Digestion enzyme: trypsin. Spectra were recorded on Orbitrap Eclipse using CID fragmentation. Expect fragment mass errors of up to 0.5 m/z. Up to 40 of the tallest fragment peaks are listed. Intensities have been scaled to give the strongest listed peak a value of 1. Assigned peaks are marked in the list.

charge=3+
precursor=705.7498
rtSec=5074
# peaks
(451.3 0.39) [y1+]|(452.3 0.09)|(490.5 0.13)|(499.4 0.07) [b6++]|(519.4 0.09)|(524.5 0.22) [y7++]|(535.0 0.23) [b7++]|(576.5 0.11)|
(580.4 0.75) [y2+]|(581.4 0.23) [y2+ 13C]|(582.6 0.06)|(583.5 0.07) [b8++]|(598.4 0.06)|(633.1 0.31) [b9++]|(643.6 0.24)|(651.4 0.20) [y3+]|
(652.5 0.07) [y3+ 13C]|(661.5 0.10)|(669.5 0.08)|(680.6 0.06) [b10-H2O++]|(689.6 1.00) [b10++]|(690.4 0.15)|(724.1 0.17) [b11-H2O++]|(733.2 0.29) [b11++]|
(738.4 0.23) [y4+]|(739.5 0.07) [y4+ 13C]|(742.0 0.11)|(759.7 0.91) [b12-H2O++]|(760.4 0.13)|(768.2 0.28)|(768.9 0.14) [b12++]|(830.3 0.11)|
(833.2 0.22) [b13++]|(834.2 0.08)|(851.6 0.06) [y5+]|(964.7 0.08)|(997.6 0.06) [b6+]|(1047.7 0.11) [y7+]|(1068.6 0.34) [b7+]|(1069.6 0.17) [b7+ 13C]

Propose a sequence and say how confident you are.
(+304.21)-FPLATYAPVISAEK(+304.21) (prob. 0.99)

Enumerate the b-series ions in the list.
b6, b7, b8, b9, b10, b11, b12 and b13.

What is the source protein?
Tubulin alpha-1A chain (TUBA1A, Q71U36), residues 267 to 280 (shared; other genes: 5).

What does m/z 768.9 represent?
m/z 768.9 represents b12++, namely the first 12 residues (FPLATYAPVISA), charge 2+.

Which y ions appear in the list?
y1, y2, y3, y4, y5 and y7.